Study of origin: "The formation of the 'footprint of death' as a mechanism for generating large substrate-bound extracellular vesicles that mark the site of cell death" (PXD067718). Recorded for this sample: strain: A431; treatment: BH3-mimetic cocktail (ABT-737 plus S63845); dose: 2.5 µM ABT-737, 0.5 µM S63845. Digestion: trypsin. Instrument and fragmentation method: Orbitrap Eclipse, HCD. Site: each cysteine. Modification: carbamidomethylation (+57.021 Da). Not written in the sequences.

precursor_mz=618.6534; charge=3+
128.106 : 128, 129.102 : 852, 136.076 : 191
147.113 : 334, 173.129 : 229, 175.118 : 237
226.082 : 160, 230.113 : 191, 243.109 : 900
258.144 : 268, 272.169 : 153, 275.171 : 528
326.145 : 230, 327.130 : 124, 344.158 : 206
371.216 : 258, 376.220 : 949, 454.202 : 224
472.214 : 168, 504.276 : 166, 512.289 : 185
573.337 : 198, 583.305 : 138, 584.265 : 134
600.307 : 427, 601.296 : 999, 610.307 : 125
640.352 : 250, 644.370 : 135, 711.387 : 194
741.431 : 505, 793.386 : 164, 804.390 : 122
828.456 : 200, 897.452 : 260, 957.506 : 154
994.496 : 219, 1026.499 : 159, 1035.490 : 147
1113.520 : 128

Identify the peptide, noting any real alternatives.
1. RGLGAGAGAGEESPATSLPR 99%

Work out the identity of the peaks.
- y1, 175.118
- y2, 272.169
- y7(2+), 371.216
- b6, 512.289
- y5, 573.337
- b8, 640.352
- y6, 644.370
- b9, 711.387
- y7, 741.431
- y8, 828.456
- b11, 897.452
- y9, 957.506
- b12, 1026.499
- b13, 1113.520

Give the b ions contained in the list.
b6, b8, b9, b11, b12 and b13.

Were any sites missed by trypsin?
1, namely after R1.

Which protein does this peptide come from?
Membrane-associated progesterone receptor component 2 (PGRMC2, O15173), residues 78 to 97.